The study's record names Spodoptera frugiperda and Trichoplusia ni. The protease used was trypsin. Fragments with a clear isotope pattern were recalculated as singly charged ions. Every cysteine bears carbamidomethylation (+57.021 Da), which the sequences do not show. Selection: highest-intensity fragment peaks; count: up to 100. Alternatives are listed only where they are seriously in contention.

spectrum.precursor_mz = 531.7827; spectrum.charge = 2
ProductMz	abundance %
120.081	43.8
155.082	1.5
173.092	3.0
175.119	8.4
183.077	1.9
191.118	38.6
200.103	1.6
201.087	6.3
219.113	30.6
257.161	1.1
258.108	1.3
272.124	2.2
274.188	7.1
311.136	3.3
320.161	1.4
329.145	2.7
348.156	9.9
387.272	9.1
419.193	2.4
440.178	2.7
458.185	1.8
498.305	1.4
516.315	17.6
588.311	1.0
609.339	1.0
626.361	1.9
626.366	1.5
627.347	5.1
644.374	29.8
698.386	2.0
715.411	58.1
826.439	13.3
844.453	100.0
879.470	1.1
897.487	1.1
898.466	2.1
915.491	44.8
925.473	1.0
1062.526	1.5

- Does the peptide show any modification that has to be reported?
  Modifications to report: none.

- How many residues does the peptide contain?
  9 residues.

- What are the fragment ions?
  120.081	imm. F
173.092	internal AE-CO
175.119	y1
183.077	internal AE-H2O
191.118	a2
200.103	internal AQ
201.087	internal AE
219.113	b2
257.161	y2-NH3
258.108	internal QE
272.124	internal AEA
274.188	y2
311.136	internal EAQ-H2O
320.161	a3
329.145	internal EAQ
348.156	b3
387.272	y3
419.193	b4
498.305	y4-H2O
516.315	y4
626.361	y5-H2O
627.347	y5-NH3
644.374	y5
698.386	y6-NH3
715.411	y6
826.439	y7-H2O
844.453	y7
897.487	y8-H2O
898.466	y8-NH3
915.491	y8

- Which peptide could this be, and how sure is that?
  FAEAQEIVR, very strong

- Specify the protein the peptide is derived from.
  Ran-specific GTPase-activating protein (LOC118275133, A0A2H1WVM0, Spodoptera frugiperda), residues 155 to 163 (not unique: other genes encoding it, 1).